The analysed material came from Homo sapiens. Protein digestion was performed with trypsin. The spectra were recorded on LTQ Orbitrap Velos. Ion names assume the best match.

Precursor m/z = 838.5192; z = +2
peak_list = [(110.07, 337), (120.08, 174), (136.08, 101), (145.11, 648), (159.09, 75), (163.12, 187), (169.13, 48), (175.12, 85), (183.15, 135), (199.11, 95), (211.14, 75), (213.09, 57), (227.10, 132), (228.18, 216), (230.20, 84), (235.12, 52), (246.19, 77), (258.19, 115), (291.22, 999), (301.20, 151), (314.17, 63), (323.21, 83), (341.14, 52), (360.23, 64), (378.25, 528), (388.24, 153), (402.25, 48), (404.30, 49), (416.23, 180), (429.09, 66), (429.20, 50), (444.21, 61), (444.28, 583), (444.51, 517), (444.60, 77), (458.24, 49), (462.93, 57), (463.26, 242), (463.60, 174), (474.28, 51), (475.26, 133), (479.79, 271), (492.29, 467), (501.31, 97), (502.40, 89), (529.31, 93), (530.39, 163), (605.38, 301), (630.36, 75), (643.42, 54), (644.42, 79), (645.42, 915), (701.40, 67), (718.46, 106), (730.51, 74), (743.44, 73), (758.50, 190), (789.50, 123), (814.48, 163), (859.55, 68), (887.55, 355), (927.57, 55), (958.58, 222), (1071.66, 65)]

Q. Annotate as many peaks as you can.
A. y_1 (291.22), b_3 (645.42), whole tag (145.11), b_5²⁺ (444.28), y_2 (378.25), y_3 (492.29), b_5 (887.55), y_4 (605.38), b_6²⁺ (479.79), b_6 (958.58), b_4 (758.50), b_2 (530.39), y_3-NH3 (475.26), y_6 (789.50), b_1 (258.19), y_5 (718.46), a_2 (502.40), a_1 (230.20), int(K(+144.10)DLE) (630.36), a_4 (730.51), a_5 (859.55), b_7 (1071.66), y_2-H2O (360.23), int(LEA) (314.17), y_3-H2O (474.28), int(DLEA) (429.20)

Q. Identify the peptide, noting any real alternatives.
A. (+144.10)-LK(+144.10)DLEALLNSK(+144.10) [99%]

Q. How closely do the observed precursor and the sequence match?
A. The computed m/z is 838.5195; the error is therefore -0.4 ppm.

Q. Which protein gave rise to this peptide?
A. Prelamin-A/C (LMNA, P02545), residues 134 to 144.

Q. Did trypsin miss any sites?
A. The enzyme failed to cut after K2, giving a count of 1.